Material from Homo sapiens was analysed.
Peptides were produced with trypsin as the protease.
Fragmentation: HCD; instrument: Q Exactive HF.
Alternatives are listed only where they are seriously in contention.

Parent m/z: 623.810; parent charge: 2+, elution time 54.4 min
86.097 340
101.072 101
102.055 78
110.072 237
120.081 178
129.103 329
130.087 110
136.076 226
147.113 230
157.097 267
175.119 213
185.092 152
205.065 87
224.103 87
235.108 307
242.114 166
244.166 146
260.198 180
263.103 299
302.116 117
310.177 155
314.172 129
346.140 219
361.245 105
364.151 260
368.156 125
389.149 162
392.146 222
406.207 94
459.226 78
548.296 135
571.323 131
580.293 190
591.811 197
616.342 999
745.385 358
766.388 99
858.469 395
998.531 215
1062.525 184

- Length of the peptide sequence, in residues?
  It contains 12 residues.

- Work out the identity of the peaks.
  86.097: imm. L/I, 102.055: imm. E, 157.097: a2, 175.119: y1, 185.092: b2, 205.065: internal GM[Oxidation], 224.103: b3-H2O, 242.114: b3, 302.116: internal PGM[Oxidation], 389.149: b4, 406.207: y4, 548.296: y11-CH4SO++, 580.293: y11++, 591.811: precursor-CH4SO++, 616.342: y6, 745.385: y7, 858.469: y8, 998.531: y10-CH4SO, 1062.525: y10

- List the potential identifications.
  - SPGM[Oxidation]LEPLGSSR	very high, 99%

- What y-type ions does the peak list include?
  y1, y4, y6, y7, y8, y10 and y11.